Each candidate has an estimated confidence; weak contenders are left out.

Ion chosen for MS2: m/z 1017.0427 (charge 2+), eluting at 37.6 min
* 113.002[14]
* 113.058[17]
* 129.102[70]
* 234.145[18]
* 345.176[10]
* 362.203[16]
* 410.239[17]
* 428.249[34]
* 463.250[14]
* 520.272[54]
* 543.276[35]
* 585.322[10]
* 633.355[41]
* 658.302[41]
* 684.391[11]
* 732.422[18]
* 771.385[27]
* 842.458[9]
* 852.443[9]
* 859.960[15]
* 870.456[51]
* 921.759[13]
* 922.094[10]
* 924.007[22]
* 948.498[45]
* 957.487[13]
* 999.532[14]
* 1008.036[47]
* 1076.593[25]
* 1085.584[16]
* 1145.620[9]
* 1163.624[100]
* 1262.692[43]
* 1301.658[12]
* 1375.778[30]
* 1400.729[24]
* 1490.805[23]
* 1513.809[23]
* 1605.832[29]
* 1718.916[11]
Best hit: GEKLDDLVSKSEVLGTQSK
Posterior probability: 99%
Mass error: +1.0 ppm
Intensity explained: 91%
Backbone bonds with an ion: 15 of 18
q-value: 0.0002
Protein match: Synaptobrevin homolog YKT6 (YKT6, O15498)
Position in protein: 164-182
Taxon: Homo sapiens
Residues whose order the peaks leave open: G1-E2, S11-E12, S18-K19
Peaks accounted for:
y11: 1163.624
y1-H2O: 129.102
y5: 520.272
b8: 870.456
p-H2O^2+: 1008.036
y9: 948.498
y12: 1262.692
b6: 658.302
y6: 633.355
b5: 543.276
b4: 428.249
y13: 1375.778
y15: 1605.832
b7: 771.385
y10: 1076.593
b13: 1400.729
y14: 1490.805
b14: 1513.809
y17^2+: 924.007
y7: 732.422
y2: 234.145
b4-H2O: 410.239
b10: 1085.584
y3: 362.203
y16^2+: 859.960
y4: 463.250
b9: 957.487
b12: 1301.658
y16: 1718.916
y3-NH3: 345.176
b8-H2O: 852.443
a8: 842.458
y11-H2O: 1145.620

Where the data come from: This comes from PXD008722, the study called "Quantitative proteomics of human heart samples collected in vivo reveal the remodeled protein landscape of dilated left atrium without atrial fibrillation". The sample comes from Homo sapiens. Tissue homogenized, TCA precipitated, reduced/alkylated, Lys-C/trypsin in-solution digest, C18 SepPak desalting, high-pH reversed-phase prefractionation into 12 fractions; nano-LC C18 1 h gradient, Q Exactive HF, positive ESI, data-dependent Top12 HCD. Sample conditions: material: right atrium biopsy; clinical group: mitral valve regurgitation; fraction: 11. The proteins underwent trypsin digestion. MS2 fragmentation method: HCD.